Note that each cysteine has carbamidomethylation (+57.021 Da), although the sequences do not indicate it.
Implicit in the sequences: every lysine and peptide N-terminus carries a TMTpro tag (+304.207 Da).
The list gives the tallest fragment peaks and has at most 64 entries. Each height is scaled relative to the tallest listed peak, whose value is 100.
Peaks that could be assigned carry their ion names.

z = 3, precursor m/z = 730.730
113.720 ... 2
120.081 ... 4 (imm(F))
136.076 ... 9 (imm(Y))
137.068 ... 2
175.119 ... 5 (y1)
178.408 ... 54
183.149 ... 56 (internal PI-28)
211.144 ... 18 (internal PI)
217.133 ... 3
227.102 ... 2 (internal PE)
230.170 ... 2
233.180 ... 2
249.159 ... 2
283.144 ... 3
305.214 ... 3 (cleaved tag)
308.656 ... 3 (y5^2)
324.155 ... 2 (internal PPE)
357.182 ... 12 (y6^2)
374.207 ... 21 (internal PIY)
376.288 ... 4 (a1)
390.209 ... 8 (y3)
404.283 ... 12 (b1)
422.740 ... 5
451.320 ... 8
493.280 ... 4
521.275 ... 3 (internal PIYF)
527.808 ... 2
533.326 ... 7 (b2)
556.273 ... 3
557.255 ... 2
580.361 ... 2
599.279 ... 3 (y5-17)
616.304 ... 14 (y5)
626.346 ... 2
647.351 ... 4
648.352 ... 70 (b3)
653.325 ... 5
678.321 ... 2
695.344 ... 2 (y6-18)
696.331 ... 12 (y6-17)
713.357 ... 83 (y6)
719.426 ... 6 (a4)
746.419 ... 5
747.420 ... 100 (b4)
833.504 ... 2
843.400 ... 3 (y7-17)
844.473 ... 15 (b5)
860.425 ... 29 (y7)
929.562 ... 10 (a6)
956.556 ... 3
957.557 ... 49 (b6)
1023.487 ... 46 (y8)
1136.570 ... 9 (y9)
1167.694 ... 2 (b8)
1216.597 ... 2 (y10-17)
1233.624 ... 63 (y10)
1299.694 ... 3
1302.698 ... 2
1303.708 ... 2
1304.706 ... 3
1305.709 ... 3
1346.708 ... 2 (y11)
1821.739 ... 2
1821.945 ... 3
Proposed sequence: VEDVPIPIYFPPESQR
Certainty: high, 99%
Modifications: only the fixed ones
Molecular formula: C96[13C]7H157N21[15N]2O29
Calculated mass: 2189.1693 Da
Matched intensity: 84%
From protein: Large ribosomal subunit protein bL28m (MRPL28, Q13084)
Organism: Homo sapiens

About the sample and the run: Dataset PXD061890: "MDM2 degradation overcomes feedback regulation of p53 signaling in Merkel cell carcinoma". Species of origin: Homo sapiens. The digesting enzyme was trypsin. Acquisition: HCD on Orbitrap Fusion Lumos.